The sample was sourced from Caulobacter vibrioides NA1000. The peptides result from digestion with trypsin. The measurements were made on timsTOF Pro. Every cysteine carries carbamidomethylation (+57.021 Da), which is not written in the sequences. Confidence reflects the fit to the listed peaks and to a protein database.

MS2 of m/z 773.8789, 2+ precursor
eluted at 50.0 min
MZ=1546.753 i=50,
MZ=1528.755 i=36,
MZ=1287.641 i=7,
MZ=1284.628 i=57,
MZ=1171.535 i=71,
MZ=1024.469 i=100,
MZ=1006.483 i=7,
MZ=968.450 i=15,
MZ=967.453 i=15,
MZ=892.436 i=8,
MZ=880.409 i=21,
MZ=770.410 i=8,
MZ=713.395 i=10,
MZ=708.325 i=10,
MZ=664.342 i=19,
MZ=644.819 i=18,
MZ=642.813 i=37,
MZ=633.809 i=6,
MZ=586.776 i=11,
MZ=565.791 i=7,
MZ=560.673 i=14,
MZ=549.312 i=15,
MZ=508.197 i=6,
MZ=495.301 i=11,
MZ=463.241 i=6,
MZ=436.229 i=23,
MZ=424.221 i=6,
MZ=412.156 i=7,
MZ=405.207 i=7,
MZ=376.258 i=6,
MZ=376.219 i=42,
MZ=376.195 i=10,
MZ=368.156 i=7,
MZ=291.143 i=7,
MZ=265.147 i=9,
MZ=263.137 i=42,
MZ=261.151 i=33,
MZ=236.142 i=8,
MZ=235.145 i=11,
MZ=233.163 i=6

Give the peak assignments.
436.229 (y3+), 549.312 (y4+), 664.342 (y5+), 880.409 (y7+), 967.453 (y8+), 1024.469 (y9+), 1171.535 (y10+), 1284.628 (y11+), 642.813 (y11++), 263.137 (b2+), 376.219 (b3+), 633.809 (y11-H2O++), 235.145 (a2+), 1546.753 (parent+), 968.450 (y8+ 13C)

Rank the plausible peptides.
YVLFGSDTDLFNR
Confidence in the match: near certain
Other contenders: n/a

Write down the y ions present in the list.
y3, y4, y5, y7, y8, y9, y10 and y11.